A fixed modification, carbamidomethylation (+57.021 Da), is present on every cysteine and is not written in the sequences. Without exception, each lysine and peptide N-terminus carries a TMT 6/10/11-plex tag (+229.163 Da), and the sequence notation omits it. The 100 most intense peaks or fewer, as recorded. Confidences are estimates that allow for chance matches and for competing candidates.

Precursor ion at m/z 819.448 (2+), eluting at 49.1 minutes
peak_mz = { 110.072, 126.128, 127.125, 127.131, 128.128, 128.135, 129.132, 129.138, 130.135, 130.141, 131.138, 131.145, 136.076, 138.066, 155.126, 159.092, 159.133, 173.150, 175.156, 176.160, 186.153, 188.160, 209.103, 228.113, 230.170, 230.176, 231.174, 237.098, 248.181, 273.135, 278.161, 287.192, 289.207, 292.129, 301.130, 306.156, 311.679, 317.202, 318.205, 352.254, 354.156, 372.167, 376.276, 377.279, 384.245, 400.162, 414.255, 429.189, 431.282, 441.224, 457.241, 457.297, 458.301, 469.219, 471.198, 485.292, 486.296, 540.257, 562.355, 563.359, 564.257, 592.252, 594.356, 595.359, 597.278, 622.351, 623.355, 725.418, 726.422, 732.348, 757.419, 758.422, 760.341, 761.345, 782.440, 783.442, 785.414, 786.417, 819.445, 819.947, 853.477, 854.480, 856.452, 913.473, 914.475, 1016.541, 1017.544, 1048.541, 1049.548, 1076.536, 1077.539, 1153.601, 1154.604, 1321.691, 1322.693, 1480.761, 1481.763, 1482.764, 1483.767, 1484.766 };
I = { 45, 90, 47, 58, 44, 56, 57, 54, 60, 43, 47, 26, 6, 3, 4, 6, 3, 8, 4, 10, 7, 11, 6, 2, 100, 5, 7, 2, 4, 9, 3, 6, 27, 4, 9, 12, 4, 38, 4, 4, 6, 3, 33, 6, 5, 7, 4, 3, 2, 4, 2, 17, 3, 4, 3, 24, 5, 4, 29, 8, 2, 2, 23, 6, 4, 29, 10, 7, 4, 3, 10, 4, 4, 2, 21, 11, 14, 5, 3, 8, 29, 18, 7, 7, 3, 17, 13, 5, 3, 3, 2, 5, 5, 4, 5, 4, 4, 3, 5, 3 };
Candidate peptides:
#1 SPAHYAGYWK: very strong, 99%
Theoretical neutral mass: 1636.8768 Da | Share of listed intensity explained: 89% | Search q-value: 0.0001 | Protein match: Enoyl-CoA delta isomerase 1, mitochondrial (ECI1, P42126) | Location: 117-126 | Taxon: Homo sapiens
Peak annotations: 110.07 (imm(H)); 126.13 (reporter); 127.13 (reporter); 127.13 (reporter); 128.13 (reporter); 128.14 (reporter); 129.13 (reporter); 129.14 (reporter); 130.14 (reporter); 130.14 (reporter); 131.14 (reporter); 131.15 (reporter); 136.08 (imm(Y)); 159.09 (imm(W)); 209.10 (int(AH)); 230.17 (intact tag); 231.17 (intact tag iso1); 273.14 (int(HY-CO)); 289.21 (a1); 292.13 (int(YAG)); 301.13 (int(HY)); 306.16 (int(PAH)); 317.20 (b1); 318.21 (b1 iso1); 372.17 (int(AHY)); 376.28 (y1); 377.28 (y1 iso1); 414.26 (b2); 429.19 (int(HYAG)); 457.24 (b7^2); 457.30 (a3); 458.30 (a3 iso1); 469.22 (int(PAHY)); 485.29 (b3); 486.30 (b3 iso1); 540.26 (int(PAHYA)); 562.36 (y2); 563.36 (y2 iso1); 594.36 (a4); 595.36 (a4 iso1); 597.28 (int(PAHYAG)); 622.35 (b4); 623.36 (b4 iso1); 725.42 (y3); 726.42 (y3 iso1); 757.42 (a5); 758.42 (a5 iso1); 782.44 (y4); 783.44 (y4 iso1); 785.41 (b5); 786.42 (b5 iso1); 819.45 (p^2); 853.48 (y5); 854.48 (y5 iso1); 856.45 (b6); 913.47 (b7); 914.48 (b7 iso1); 1016.54 (y6); 1017.54 (y6 iso1); 1048.54 (a8); 1049.55 (a8 iso1); 1076.54 (b8); 1077.54 (b8 iso1); 1153.60 (y7); 1154.60 (y7 iso1); 1321.69 (y9); 1322.69 (y9 iso1)

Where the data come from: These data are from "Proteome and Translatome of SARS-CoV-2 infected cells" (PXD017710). Organism of origin: Homo sapiens. Recorded for this sample: run type: fraction series; material: cells; fraction: 8. The digesting enzyme was trypsin. Data were collected with HCD fragmentation on Q Exactive HF.